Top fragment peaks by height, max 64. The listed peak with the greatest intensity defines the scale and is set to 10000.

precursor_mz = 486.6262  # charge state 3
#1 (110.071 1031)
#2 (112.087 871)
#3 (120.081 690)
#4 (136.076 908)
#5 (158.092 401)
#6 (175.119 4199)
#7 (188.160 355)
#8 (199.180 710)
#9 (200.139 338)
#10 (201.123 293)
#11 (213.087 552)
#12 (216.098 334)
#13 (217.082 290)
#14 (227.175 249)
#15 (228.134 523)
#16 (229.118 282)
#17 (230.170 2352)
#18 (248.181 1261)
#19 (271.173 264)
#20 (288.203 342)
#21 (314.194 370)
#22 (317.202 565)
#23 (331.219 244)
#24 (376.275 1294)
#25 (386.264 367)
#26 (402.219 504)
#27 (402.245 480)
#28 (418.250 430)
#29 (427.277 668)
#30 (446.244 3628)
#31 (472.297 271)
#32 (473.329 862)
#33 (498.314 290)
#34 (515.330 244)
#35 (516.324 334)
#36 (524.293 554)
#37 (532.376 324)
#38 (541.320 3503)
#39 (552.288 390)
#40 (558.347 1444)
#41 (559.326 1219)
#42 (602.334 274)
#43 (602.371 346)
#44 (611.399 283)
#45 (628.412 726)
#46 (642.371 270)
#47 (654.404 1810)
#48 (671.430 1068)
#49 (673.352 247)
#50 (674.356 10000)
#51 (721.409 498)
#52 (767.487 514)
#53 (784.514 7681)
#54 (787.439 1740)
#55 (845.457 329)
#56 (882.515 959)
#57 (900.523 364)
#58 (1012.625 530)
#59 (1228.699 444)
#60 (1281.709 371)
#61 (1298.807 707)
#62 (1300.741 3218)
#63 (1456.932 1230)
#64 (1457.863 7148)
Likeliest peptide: (+229.16)-SEIDLLNIRR
Conf.: 0.99
Molecular formula: C60[13C]4H113N18[15N]O19 | Mass error: +0.2 ppm | Backbone bonds with an ion: 8 of 9 | Protein: Annexin A6 (ANXA6, P08133) | Protein's organism: Homo sapiens | Measured neutral mass: 1456.857 Da
Assignments:
ion	m/z
y1 +R	175.119
y2 +R	331.219
y4 +NI	558.347
y5 +L	671.430
y6 +L	784.514
y8 +ID	1012.625
b1 +(+229.16)-S	317.202
b2 +E	446.244
b3 +I	559.326
b4 +D	674.356
b5 +L	787.439
b6 +L	900.523
y1-NH3	158.092
y2-NH3	314.194
y3-NH3	427.277
y5-NH3	654.404
y6-NH3	767.487
b3-H2O	541.320
b6-H2O	882.515
a2	418.250
precursor	1457.863
LL-CO internal	199.180
LN-CO internal	200.139
ID-CO internal	201.123
LL internal	227.175
LN internal	228.134
ID internal	229.118
imm R-NH3	112.087
whole tag	230.170

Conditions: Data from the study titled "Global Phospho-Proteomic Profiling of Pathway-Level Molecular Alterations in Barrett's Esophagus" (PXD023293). The sample derives from Homo sapiens. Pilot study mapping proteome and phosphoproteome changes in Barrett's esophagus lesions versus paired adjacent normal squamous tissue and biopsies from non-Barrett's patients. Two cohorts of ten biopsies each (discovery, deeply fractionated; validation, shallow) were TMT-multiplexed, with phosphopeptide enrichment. Sample details: material: esophageal biopsy; multiplexed: Barrett's esophagus, paired adjacent normal and non-Barrett's control biopsies. Proteins were proteolysed with trypsin. The spectra were recorded on Q Exactive HF-X. The software merged each recognised isotope cluster into one peak at charge 1.